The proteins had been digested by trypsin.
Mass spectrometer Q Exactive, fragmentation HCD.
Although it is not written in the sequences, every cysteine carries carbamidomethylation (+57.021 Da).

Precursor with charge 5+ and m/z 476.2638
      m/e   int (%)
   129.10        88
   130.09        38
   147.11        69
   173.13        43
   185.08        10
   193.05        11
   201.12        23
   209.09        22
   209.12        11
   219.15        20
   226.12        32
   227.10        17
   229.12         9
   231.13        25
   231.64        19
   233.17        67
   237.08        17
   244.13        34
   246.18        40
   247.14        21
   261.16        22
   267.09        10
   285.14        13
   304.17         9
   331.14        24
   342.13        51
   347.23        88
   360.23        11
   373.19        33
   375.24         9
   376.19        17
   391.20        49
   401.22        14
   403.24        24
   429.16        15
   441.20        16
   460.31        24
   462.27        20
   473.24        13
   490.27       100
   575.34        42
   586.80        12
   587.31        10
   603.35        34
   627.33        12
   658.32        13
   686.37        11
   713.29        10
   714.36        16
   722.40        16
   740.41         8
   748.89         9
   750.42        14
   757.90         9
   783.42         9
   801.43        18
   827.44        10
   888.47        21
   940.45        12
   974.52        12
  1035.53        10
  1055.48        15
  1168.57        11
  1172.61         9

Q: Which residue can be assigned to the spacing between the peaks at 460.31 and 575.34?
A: The gap equals 115.03 and corresponds to aspartate (D), which has a residue mass of 115.03.

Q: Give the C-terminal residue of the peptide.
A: Lysine, symbol K.

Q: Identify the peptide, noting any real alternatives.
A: DKFVIFLDVKHFSPEDLTVK, 99%

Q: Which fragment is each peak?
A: 129.10: y1-H2O; 130.09: y1-NH3; 147.11: y1; 173.13: int(TV-CO); 201.12: int(TV); 219.15: int(FV-CO); 226.12: b2-H2O; 227.10: b2-NH3; 229.12: int(LD); 233.17: int(IF-CO); 244.13: b2; 246.18: y2; 247.14: int(FV); 261.16: int(IF); 285.14: int(HF); 342.13: int(PED); 347.23: y3; 360.23: int(FVI); 373.19: b3-H2O; 375.24: int(KFV); 376.19: int(FLD); 391.20: b3; 401.22: y7^2; 429.16: int(SPED); 460.31: y4; 462.27: a4; 473.24: b4-NH3; 490.27: b4; 575.34: y5; 586.80: y10^2; 603.35: b5; 686.37: y6-H2O; 748.89: y13-H2O^2; 750.42: b6; 757.90: y13^2; 783.42: y7-H2O; 801.43: y7; 888.47: y8; 1035.53: y9

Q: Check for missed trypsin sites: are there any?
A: 2, located after K2 and K10.

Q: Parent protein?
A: Alpha-crystallin A chain (CRYAA, P02489), residues 69 to 88.

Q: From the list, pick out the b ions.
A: b2, b3, b4, b5 and b6.